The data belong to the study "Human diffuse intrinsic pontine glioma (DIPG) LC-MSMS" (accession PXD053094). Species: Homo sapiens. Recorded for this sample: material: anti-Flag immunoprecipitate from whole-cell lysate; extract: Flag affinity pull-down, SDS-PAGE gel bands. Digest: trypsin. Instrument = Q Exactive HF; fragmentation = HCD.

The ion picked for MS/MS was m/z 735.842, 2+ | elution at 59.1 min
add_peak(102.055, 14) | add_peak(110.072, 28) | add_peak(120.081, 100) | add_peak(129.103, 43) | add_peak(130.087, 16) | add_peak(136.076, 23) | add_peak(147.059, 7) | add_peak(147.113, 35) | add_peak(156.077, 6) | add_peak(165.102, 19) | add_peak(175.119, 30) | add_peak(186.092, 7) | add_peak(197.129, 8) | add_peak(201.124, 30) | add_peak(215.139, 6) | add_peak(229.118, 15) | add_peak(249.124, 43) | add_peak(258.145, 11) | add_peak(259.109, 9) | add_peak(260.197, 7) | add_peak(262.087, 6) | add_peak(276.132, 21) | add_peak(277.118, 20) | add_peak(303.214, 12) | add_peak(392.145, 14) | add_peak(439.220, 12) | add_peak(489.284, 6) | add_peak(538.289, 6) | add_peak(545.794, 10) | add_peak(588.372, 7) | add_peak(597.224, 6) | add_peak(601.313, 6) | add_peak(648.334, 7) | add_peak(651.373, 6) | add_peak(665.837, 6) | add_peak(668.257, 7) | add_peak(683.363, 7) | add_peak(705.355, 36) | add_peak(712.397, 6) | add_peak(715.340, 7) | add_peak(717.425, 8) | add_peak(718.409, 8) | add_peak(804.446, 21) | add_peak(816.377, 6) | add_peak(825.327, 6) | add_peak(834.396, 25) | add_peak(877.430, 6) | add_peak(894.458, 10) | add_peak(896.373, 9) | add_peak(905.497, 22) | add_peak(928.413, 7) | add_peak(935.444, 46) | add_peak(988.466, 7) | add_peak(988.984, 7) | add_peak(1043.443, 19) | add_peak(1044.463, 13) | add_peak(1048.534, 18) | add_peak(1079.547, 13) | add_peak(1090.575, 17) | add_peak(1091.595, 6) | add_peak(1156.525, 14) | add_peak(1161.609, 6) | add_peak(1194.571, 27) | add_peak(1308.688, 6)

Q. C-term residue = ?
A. That is lysine (K).

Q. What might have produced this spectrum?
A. FEDC[Propionamide]TSENTLIK
Confidence: high

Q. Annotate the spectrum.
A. 147.113 -> y1; 260.197 -> y2; 588.372 -> y5; 717.425 -> y6; 804.446 -> y7; 905.497 -> y8; 1079.547 -> y9; 1194.571 -> y10; 277.118 -> b2; 392.145 -> b3; 129.103 -> y1-H2O; 130.087 -> y1-NH3; 259.109 -> b2-H2O; 249.124 -> a2; 102.055 -> immonium E; 120.081 -> immonium F